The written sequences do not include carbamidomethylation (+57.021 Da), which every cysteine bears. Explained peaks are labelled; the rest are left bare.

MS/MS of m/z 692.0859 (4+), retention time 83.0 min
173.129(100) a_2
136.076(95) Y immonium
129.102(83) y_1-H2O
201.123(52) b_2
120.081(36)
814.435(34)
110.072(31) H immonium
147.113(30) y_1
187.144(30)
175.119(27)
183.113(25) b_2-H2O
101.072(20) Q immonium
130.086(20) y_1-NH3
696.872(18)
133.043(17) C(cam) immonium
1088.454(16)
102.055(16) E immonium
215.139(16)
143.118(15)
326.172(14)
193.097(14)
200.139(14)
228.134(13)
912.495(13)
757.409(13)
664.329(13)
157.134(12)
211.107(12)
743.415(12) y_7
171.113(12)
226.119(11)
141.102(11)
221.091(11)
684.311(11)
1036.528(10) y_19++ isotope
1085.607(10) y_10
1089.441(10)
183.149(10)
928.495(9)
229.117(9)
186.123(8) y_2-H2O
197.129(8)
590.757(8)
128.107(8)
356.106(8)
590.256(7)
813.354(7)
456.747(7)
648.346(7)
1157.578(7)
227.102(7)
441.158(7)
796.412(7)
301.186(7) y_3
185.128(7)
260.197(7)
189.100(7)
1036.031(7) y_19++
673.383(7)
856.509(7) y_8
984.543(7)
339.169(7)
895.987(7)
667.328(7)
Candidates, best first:
  TVYGGGCSEMLM[Oxidation]AHAVTQLANRTPGK, 50%
  TVYGGGCSEM[Oxidation]LMAHAVTQLANRTPGK, 40%
Positional isomers that this scan does not fully resolve.
Neutral mass: 2764.314 Da

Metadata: Sample origin: Homo sapiens. Sample details: material: peripheral blood mononuclear cells; treatment: inflammatory stimulation; extract: cytoplasmic protein fraction; method: Q Exactive, shotgun LC-MS/MS. Enzyme used for proteolysis: trypsin. Fragmentation | HCD.